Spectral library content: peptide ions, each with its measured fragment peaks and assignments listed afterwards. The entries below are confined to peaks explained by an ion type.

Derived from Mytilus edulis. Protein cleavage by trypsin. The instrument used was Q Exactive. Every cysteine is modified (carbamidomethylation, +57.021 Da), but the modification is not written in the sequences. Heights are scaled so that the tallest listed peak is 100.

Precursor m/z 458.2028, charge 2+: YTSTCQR
    (136.076,100.00) (imm. Y)
    (175.118,6.42) (y_1)
    (237.123,34.67) (a_2)
    (247.108,3.90) (b_2-H2O)
    (265.119,4.33) (b_2)
    (463.210,6.33) (y_3)
    (564.254,12.36) (y_4)
    (651.289,71.83) (y_5)
    (752.333,27.95) (y_6)
Certainty: very strong

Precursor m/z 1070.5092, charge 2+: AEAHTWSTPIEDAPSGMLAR
    (175.118,9.59) (y_1)
    (181.109,5.94) (int AH-CO)
    (201.086,6.96) (b_2)
    (209.103,6.65) (int AH)
    (381.186,10.85) (a_4)
    (409.181,36.04) (b_4)
    (492.215,9.22) (b_5-H2O)
    (510.228,26.95) (b_5)
    (696.312,13.88) (b_6)
    (731.377,8.19) (y_7)
    (783.346,7.71) (b_7)
    (802.430,65.82) (y_8)
    (866.374,9.96) (b_8-H2O)
    (917.446,28.12) (y_9)
    (926.451,9.31) (y_17-NH3^2+)
    (1061.994,26.56) (precursor-NH3^2+)
    (1256.624,100.00) (y_12)
    (1357.679,11.66) (y_13)
    (1444.716,52.05) (y_14)
    (1445.709,65.87) (y_14 M+1)
    (1630.782,39.84) (y_15)
    (1631.796,66.75) (y_15 M+1)
    (1731.813,34.86) (y_16)
Certainty: very strong

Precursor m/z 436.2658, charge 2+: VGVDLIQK
    (72.081,100.00) (imm. V)
    (84.044,7.43) (imm. Q-NH3)
    (84.081,11.43) (imm. K-NH3)
    (86.096,25.68) (imm. L/I)
    (101.071,2.87) (imm. Q)
    (129.102,21.50) (a_2)
    (130.086,5.76) (y_1-NH3)
    (147.112,9.79) (y_1)
    (157.096,10.80) (b_2)
    (201.123,3.53) (int DL-CO)
    (229.117,3.55) (int DL)
    (242.149,3.32) (int IQ)
    (257.159,6.82) (y_2-H2O)
    (258.143,9.02) (y_2-NH3)
    (272.123,7.28) (int GVD)
    (275.170,9.30) (y_2)
    (328.183,2.28) (int VDL)
    (342.201,2.65) (int DLI)
    (385.206,10.27) (int GVDL)
    (388.253,5.25) (y_3)
    (501.336,4.82) (y_4)
    (616.364,10.98) (y_5)
    (715.432,4.38) (y_6)
    (772.451,14.71) (y_7)
Certainty: very strong